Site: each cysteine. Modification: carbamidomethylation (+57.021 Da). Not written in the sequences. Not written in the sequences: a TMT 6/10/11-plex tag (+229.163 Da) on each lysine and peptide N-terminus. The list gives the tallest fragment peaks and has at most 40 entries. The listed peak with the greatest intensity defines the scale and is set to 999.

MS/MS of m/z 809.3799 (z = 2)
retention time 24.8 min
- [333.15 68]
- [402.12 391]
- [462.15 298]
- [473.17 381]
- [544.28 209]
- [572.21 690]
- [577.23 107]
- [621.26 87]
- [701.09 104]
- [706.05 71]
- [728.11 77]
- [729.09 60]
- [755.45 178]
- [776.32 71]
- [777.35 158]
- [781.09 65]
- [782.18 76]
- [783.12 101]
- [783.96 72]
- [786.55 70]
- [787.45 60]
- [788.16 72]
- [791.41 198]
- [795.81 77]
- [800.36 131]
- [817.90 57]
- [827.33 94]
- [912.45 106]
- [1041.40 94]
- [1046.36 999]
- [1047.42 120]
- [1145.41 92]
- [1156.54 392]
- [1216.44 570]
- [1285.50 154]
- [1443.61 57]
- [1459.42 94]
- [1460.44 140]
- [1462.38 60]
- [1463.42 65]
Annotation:
y3 +SAR	333.15
y4 +E	462.15
y5 +D	577.23
y9	1046.36
y10 +V	1145.41
y11 +A	1216.44
b2 +GD	402.12
b3 +A	473.17
b4 +V	572.21
b7 +PNE	912.45
b8 +E	1041.40
b9 +D	1156.54
b10 +E	1285.50
b12 +SA	1443.61
a4	544.28
a6	755.45
prec-H2O 2+	800.36
y9 13C	1047.42
Peptide candidates:
* GDAVPNEEDESAR (firm)
Mods: only the fixed ones | Monoisotopic mass: 1616.7481 Da | Precursor error: -1.8 ppm | Intensity explained: 72% | Bonds covered: 8 of 12 | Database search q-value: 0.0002 | Precursor neutral mass: 1616.745 Da | Stretches of unproven order: G1-D2, P5-E7, S11-A12

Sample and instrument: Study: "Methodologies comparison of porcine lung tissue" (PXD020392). Organism(s): Sus scrofa domesticus. Recorded for this sample: material: lung tissue; tmt mix: control and hydrogen sulfide inhalation lung samples; fraction: fraction 4. The enzyme used for digestion was trypsin. The fragmentation method was CID, and the measurements were made on Orbitrap Fusion Lumos. Low-resolution MS/MS; allow 0.5 m/z on fragment masses.